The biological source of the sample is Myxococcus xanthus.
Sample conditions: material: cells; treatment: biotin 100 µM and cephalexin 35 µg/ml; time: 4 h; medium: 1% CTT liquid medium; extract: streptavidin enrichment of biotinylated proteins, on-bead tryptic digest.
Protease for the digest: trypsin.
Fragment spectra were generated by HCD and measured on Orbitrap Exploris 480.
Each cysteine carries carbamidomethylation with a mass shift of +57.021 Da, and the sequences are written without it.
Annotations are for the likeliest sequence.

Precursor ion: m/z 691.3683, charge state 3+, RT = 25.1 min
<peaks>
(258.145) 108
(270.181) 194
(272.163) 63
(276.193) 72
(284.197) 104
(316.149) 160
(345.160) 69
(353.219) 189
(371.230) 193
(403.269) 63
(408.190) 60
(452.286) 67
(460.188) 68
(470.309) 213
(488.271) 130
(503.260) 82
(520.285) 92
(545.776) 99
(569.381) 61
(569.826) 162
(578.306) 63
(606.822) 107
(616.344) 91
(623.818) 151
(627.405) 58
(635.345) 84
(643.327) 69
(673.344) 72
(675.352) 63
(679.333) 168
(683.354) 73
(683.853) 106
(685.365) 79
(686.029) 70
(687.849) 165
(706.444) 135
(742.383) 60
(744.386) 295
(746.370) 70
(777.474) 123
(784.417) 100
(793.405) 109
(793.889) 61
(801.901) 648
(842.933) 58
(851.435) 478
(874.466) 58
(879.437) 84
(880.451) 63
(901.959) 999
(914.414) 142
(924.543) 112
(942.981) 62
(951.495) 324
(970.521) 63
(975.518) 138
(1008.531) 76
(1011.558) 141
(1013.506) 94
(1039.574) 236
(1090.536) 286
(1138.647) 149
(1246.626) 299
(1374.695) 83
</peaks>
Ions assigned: int. KE (258.145), b3 (270.181), int. TVD (316.149), b4-H2O (353.219), b4 (371.230), b5-H2O (452.286), y9++ (545.776), y11++ (623.818), y12-NH3++ (679.333), prec-H2O+++ (685.365), y12++ (687.849), y13++ (744.386), y6 (746.370), y14++ (801.901), y15-NH3++ (842.933), y15++ (851.435), y7 (874.466), y16++ (901.959), y17-NH3++ (942.981), y17++ (951.495), y8 (975.518), y9 (1090.536), y11 (1246.626), y12 (1374.695)
Putative IDs:
  GLVTVDLQGVDTKEEALER - 99%
Modifications: none; Monoisotopic mass: 2071.0797 Da; Mass error: +1.6 ppm; Explained intensity: 58%; Precursor neutral mass: 2071.083 Da
Likely interfering peptide: NMVDFAHVPVVR (2+, m/z 692.36): b3 (345.160), b4 (460.188), y4 (470.309), y5 (569.381), y7 (777.474), b8 (914.414), y8 (924.543), y9 (1039.574)